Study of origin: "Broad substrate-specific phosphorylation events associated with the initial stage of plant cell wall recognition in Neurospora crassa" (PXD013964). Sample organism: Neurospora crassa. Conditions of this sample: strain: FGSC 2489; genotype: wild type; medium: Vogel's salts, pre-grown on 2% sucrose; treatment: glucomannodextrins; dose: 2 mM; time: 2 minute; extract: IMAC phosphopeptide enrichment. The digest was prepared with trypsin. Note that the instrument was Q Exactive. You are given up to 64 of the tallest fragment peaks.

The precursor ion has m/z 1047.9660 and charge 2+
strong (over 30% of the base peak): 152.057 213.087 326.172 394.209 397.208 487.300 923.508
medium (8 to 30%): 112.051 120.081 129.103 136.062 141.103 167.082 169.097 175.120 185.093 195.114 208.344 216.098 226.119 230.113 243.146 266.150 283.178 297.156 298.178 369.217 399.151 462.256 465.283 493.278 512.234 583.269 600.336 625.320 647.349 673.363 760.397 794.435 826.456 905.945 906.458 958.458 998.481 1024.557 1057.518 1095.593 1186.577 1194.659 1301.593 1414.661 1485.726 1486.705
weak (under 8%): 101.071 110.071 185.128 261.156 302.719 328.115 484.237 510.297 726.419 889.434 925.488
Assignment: ADPDIAIDEVS(ph)ESGEPSRK (98%)
Calculated monoisotopic mass: 2093.9154 Da
Mass error: +1.0 ppm
Intensity explained: 31%
Order not fixed by the main ion series: A1-D4, I7-S11, G14-E15, P16-K19
Peaks accounted for: 326.172 int PDI, 487.300 y4, 397.208 int PDIA, 129.103 y1-H2O, 512.234 b5, 1301.593 y12-H3PO4, 583.269 b6, 1485.726 y14-H3PO4, 1414.661 y13-H3PO4, 399.151 b4, 958.458 y9-H3PO4, 1057.518 y10-H3PO4, 1186.577 y11-H3PO4, 760.397 y7, 905.945 y17-H3PO4²⁺, 673.363 y6, 625.320 int PDIAID, 889.434 y8, 328.115 int DPD, 484.237 a5